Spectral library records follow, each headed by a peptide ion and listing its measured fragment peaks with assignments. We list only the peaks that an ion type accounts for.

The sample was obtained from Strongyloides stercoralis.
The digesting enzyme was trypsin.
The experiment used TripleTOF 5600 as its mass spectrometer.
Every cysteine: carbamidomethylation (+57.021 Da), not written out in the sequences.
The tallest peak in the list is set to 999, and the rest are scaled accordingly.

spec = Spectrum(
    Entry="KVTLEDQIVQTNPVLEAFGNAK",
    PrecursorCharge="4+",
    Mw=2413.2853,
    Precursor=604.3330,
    ms2={814.430: (999, "b(7)"), 736.367: (914, "y(7)"), 849.435: (875, "y(8)"), 536.288: (525, "y(5)"), 927.531: (494, "b(8)"), 1045.561: (445, "y(10)"), 607.320: (367, "y(6)"), 389.216: (323, "y(4)"), 686.383: (240, "b(6)"), 571.350: (190, "b(5)"), 228.135: (169, "int VQ"), 1260.658: (143, "y(12)"), 1207.659: (116, "parent^2"), 215.140: (108, "int TL"), 442.308: (105, "b(4)"), 796.426: (102, "b(7)-18"), 425.232: (97, "y(8)^2"), 948.526: (96, "y(9)"), 129.104: (95, "y(1)-18"), 1351.705: (93, "b(12)-18"), 1154.653: (93, "b(10)"), 1026.573: (92, "b(9)"), 685.870: (91, "y(13)-18^2"), 718.351: (91, "y(7)-18"), 1369.747: (85, "b(12)"), 1388.726: (85, "y(13)"), 1159.610: (85, "y(11)"), 1027.551: (84, "y(10)-18"), 1237.695: (82, "b(11)-18"), 1255.696: (81, "b(11)"), 910.504: (79, "b(8)-17"), 332.194: (77, "y(3)"), 216.098: (74, "int TN"), 1469.800: (74, "y(14)-18")}
)
Probability: 99%

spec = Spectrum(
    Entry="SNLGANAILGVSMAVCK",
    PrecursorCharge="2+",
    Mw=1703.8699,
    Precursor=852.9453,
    ms2={964.509: (999, "y(9)"), 695.316: (552, "y(6)"), 307.144: (515, "y(2)"), 611.279: (444, "b(7)-17"), 1262.662: (410, "y(12)"), 628.315: (376, "b(7)"), 1390.745: (342, "y(14)"), 202.082: (305, "b(2)"), 1077.563: (305, "y(10)"), 1148.638: (305, "y(11)"), 1333.710: (289, "y(13)"), 443.221: (246, "b(5)")}
)
Probability: 99%